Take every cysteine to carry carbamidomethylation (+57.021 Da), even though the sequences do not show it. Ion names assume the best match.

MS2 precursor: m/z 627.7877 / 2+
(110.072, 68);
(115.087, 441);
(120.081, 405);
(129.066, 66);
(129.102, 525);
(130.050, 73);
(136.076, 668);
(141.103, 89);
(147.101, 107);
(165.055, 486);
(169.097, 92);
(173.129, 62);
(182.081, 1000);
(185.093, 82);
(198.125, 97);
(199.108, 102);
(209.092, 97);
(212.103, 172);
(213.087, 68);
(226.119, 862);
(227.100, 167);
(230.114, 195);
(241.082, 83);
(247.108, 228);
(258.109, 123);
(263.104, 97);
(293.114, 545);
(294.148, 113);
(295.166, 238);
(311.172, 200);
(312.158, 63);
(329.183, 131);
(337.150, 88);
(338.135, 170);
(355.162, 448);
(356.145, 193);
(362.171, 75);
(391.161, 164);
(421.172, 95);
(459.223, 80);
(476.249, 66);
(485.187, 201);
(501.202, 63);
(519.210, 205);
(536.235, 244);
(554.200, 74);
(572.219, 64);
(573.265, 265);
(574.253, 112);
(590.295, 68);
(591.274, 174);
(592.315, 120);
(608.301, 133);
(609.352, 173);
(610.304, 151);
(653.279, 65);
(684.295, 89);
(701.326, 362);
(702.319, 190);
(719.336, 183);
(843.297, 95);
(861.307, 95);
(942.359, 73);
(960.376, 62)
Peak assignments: 120.081 (Imm-F) | 136.076 (Imm-Y) | 182.081 (y1) | 198.125 (internal-QP-CO) | 212.103 (b2-H2O) | 213.087 (b2-NH3) | 226.119 (internal-QP) | 230.114 (b2) | 258.109 (internal-QE) | 263.104 (internal-FD) | 293.114 (y2-H2O) | 311.172 (b3-H2O) | 312.158 (b3-NH3) | 329.183 (b3) | 337.150 (internal-PQE-H2O) | 355.162 (internal-PQE) | 362.171 (internal-VFD) | 391.161 (internal-FDQ) | 421.172 (y3-H2O) | 459.223 (b4-NH3) | 476.249 (b4) | 519.210 (y4-NH3) | 536.235 (y4) | 573.265 (b5-H2O) | 574.253 (b5-NH3) | 591.274 (b5) | 701.326 (b6-H2O) | 719.336 (b6)
Proposed sequence: QTVFDQPQEY
Certainty: near certain, 99%
Lower-ranked matches: none
Elemental formula: C56H79N13O20
Precursor mass error: +3.5 ppm
Share of listed intensity explained: 58%
Cleavages seen: 6 of 9
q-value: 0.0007
Source protein: DnaJ homolog subfamily A member 3, mitochondrial (DNAJA3, Q96EY1)
Protein positions: 202-211
Organism: Homo sapiens
Observed mass: 1253.561 Da
Residues whose order the peaks leave open: Q1-T2, P7-E9

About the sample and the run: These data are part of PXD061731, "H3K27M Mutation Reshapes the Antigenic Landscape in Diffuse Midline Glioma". Taxon: Homo sapiens. The study asks how the H3K27M histone mutation shapes HLA class I peptide presentation in paediatric diffuse midline glioma. Patient-derived H3K27M-mutant cell lines and isogenic lines with the mutant allele knocked out were profiled by immunopeptidomics, basal and after IFN-gamma stimulation. This subset holds the untreated BT245 parental and knockout samples, each as two acetonitrile fraction pools. Conditions of this sample: strain: BT245; material: cells; genotype: H3K27M knockout (mutant H3F3A allele disrupted); health: diffuse midline glioma, H3K27-altered; treatment: untreated; medium: tumour stem medium; extract: HLA class I immunoprecipitation (W6/32). Protease treatment was omitted before the peptides were measured. Mass spectrometer: Orbitrap Exploris 480. Fragmentation method: HCD.